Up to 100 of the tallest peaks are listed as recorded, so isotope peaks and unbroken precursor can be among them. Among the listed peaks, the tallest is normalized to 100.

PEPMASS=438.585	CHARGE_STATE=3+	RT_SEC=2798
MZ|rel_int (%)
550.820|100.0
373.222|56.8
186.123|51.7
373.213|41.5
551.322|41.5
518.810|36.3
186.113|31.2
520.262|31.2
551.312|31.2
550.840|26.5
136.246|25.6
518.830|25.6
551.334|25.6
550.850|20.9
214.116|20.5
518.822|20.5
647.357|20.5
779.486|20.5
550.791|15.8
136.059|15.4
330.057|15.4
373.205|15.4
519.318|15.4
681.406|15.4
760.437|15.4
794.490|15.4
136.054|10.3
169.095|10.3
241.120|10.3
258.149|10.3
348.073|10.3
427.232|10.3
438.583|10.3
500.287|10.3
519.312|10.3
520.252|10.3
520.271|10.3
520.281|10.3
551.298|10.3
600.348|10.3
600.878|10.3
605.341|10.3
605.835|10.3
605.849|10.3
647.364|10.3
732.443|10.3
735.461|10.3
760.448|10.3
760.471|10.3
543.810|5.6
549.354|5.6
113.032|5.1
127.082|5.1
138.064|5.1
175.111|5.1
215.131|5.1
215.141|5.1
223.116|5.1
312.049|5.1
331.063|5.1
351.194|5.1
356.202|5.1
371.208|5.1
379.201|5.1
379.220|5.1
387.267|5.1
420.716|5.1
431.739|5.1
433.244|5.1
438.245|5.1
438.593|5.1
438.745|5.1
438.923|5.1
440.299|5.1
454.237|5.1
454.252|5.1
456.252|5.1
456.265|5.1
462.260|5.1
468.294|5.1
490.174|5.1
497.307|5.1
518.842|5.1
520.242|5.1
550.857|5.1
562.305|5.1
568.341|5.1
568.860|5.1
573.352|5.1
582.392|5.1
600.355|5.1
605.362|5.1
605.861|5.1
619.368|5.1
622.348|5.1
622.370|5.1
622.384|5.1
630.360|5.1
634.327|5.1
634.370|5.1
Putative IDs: {"NVTRPLIM(ox)PTR": "99%"}
Formula: C56H100N18O16S; Explained intensity: 25%; Backbone bonds with an ion: 6 of 10; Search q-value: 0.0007; Observed mass: 1312.733 Da; Order not shown by the fragments: R4-L6, P9-R11
Fragment matches:
- y3, 373.222
- y4, 520.252
- y8(2+), 500.287
- y9(2+), 550.820
- y10(2+), 600.348
- b2, 214.116
- b6, 681.406
- b7, 794.490
- y8-64(2+), 468.294
- b4-17, 454.237
- b8-18(2+), 462.260
- a2, 186.123
- parent(3+), 438.583

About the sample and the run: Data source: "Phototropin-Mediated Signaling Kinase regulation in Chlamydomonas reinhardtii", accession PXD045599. Sample: Chlamydomonas reinhardtii. Proteolysis: trypsin. MS used: TripleTOF 5600.